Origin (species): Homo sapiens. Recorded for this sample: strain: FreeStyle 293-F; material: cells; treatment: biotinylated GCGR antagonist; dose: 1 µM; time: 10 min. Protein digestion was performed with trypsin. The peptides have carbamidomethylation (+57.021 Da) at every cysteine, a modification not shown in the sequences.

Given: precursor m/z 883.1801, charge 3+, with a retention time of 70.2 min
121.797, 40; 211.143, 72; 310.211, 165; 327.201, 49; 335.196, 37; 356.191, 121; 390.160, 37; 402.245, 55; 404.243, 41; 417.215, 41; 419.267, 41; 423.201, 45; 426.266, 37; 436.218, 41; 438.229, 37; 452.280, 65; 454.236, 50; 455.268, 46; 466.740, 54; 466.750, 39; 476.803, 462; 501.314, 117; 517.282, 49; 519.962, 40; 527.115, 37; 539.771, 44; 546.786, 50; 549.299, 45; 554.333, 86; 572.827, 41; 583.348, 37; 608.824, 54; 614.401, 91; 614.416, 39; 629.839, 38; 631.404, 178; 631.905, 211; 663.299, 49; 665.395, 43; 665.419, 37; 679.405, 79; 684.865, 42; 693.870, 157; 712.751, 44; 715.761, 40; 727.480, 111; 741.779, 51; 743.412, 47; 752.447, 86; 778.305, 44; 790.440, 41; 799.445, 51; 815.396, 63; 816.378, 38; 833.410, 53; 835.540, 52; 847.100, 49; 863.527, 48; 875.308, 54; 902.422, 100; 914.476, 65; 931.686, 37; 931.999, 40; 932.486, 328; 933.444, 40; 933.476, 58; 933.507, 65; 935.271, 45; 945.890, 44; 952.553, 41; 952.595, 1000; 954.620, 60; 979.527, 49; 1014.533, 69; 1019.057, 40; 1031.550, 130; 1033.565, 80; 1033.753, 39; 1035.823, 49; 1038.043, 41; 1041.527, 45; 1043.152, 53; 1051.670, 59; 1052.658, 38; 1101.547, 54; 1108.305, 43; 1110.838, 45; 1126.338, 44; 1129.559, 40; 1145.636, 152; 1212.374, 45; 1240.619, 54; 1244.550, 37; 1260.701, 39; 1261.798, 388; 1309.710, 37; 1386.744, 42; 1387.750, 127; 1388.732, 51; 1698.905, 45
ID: VASYNQGIVVINQPLVPQLLVQVR
Confidence in the match: 0.99
Modifications: none
Formula: C121H203N33O33
Theoretical neutral mass: 2646.5221 Da
Mass error: -1.4 ppm
Backbone bonds with an ion: 12 of 23
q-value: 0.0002
Measured neutral mass: 2646.518 Da
Identified fragments: [(211.143, "internal PL"), (310.211, "internal PLV"), (327.201, "internal VIN"), (356.191, "internal INQ"), (402.245, "y3"), (476.803, "y8++"), (501.314, "y4"), (614.401, "y5"), (631.404, "y11++"), (631.905, "y11++ isotope"), (663.299, "b6"), (727.480, "y6"), (752.447, "y13++"), (815.396, "b8-H2O"), (816.378, "b8-NH3"), (833.410, "b8"), (914.476, "b9-H2O"), (932.486, "b9"), (952.595, "y8"), (1014.533, "b10-NH3"), (1031.550, "b10"), (1051.670, "y9"), (1261.798, "y11"), (1386.744, "b13")]